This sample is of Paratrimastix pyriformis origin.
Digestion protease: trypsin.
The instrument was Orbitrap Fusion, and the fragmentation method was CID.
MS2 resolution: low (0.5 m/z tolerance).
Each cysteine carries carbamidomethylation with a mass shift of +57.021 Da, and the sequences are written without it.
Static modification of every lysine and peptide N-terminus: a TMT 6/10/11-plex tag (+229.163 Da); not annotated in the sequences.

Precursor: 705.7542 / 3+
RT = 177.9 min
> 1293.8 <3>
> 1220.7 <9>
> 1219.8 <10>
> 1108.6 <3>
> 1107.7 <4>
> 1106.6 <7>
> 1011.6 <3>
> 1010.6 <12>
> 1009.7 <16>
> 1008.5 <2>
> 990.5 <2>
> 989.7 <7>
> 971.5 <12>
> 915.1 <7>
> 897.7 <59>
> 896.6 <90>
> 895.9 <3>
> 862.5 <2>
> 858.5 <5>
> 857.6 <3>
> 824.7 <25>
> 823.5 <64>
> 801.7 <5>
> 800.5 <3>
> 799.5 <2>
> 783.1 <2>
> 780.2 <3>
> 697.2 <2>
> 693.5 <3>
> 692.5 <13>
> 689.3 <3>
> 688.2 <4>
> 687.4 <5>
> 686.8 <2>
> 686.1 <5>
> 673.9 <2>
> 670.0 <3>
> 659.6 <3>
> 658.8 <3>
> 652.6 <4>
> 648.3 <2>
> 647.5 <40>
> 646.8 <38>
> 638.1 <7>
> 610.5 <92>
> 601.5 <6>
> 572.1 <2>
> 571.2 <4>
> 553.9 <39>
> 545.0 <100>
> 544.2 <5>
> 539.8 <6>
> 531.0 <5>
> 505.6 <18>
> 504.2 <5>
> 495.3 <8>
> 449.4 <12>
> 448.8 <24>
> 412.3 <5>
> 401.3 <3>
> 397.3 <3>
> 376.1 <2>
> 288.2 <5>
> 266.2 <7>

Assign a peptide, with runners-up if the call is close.
YVSLMPSVLPLDGLLIR
ID confidence: near certain, 99%

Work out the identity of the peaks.
m/z 288.2: y2
m/z 401.3: y3
m/z 448.8: y8^2+
m/z 505.6: y9^2+
m/z 545.0: b8-H2O^2+
m/z 553.9: b8^2+
m/z 610.5: b9^2+
m/z 646.8: y12^2+
m/z 692.5: b4
m/z 693.5: b4 isotope
m/z 799.5: y7
m/z 823.5: b5
m/z 824.7: b5 isotope
m/z 896.6: y8
m/z 897.7: y8 isotope
m/z 971.5: b16^2+
m/z 1009.7: y9
m/z 1010.6: y9 isotope
m/z 1106.6: b8
m/z 1107.7: b8 isotope
m/z 1219.8: b9
m/z 1220.7: b9 isotope

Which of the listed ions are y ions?
y2, y3, y7, y8, y9 and y12.

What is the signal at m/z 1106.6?
m/z 1106.6 is due to b8, that is, the first 8 residues (YVSLMPSV), charge 1+.

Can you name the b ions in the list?
b4, b5, b8, b9 and b16.